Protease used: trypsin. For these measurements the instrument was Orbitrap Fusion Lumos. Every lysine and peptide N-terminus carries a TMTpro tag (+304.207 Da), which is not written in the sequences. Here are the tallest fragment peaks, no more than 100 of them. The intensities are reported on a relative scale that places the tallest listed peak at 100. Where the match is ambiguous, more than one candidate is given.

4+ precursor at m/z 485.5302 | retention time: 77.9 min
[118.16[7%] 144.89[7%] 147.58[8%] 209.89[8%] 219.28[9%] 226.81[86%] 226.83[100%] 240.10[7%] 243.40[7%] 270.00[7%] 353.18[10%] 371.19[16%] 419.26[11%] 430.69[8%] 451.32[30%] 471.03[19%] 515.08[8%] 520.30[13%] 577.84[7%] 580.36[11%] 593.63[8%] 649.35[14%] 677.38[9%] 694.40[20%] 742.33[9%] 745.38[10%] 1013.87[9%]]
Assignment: NTELEQLINEK, high, 99%
Elemental formula: C72[13C]14H145N17[15N]4O28; Precursor mass error: -0.1 ppm; Share of listed intensity explained: 30%; Cleavages seen: 6 of 10; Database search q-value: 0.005; Observed mass: 1938.092 Da
Peak identities: 451.32 (y1+) | 580.36 (y2+) | 694.40 (y3+) | 419.26 (b1+) | 520.30 (b2+) | 649.35 (b3+) | 677.38 (y3-NH3+) | 353.18 (LEQ-H2O internal) | 371.19 (LEQ internal)